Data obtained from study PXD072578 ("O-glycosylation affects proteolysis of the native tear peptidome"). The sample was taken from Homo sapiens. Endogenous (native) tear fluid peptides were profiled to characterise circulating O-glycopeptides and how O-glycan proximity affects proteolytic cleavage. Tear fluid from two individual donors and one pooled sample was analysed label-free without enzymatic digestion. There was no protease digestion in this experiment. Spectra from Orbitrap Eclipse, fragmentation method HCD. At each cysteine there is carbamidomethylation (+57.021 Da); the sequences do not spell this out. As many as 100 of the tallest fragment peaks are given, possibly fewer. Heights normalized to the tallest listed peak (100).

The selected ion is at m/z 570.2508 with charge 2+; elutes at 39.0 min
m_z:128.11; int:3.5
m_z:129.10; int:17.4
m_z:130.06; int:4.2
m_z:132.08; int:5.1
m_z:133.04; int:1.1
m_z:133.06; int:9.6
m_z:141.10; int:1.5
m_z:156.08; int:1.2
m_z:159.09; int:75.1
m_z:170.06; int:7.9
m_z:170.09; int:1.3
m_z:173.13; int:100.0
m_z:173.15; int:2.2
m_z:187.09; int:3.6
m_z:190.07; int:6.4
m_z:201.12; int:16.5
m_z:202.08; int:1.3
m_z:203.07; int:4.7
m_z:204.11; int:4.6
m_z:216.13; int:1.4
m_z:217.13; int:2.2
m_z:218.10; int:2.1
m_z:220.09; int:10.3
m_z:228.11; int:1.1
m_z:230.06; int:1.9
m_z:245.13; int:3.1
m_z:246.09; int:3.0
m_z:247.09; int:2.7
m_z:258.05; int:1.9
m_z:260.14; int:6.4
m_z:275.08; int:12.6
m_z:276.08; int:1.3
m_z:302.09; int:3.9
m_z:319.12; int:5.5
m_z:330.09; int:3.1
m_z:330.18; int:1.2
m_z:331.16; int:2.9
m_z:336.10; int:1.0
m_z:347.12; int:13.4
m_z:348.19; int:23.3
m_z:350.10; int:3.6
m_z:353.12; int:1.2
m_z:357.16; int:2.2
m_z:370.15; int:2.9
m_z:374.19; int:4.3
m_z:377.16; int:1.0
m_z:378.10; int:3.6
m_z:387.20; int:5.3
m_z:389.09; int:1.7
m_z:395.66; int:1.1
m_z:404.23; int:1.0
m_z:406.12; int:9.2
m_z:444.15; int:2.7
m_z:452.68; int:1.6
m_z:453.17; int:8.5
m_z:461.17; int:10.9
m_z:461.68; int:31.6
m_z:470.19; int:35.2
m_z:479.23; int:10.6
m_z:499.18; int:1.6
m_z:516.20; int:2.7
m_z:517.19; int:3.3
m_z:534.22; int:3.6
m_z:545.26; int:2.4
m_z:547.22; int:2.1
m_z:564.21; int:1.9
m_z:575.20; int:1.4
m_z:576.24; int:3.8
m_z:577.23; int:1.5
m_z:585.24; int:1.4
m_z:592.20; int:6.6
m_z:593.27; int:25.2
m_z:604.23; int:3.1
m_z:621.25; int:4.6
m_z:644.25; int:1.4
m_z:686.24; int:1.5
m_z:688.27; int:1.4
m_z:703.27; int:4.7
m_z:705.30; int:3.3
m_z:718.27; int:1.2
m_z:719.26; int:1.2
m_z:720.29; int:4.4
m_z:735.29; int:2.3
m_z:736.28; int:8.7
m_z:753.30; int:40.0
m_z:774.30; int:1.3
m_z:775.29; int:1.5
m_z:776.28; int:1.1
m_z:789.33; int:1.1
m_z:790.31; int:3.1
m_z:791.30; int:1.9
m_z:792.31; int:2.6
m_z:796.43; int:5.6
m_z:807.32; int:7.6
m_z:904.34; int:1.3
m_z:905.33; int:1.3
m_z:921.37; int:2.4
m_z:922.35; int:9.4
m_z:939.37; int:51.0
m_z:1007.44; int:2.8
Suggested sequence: SIWCNMKSN
Estimated confidence: 0.99
PTMs: only the fixed ones | Explained intensity: 74% | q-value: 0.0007 | Protein's organism: Homo sapiens
Peak labels:
- 133.04: immonium C(cam)
- 133.06: y(1)
- 159.09: immonium W
- 173.13: a(2)
- 201.12: b(2)
- 202.08: y(2)-H2O
- 203.07: y(2)-NH3
- 216.13: int. KS
- 218.10: int. NM-CO
- 220.09: y(2)
- 246.09: int. NM
- 260.14: int. MK
- 275.08: int. CN
- 319.12: int. WC-CO
- 330.18: y(3)-H2O
- 331.16: y(3)-NH3
- 347.12: int. WC
- 348.19: y(3)
- 374.19: int. NMK
- 377.16: y(6)++
- 387.20: b(3)
- 406.12: int. CNM
- 461.68: y(7)-NH3++
- 470.19: y(7)++
- 479.23: y(4)
- 547.22: b(4)
- 576.24: y(5)-NH3
- 592.20: int. WCNM
- 593.27: y(5)
- 644.25: b(5)-NH3
- 735.29: y(6)-H2O
- 736.28: y(6)-NH3
- 753.30: y(6)
- 774.30: b(6)-H2O
- 775.29: b(6)-NH3
- 792.31: b(6)
- 921.37: y(7)-H2O
- 922.35: y(7)-NH3
- 939.37: y(7)
- 1007.44: b(8)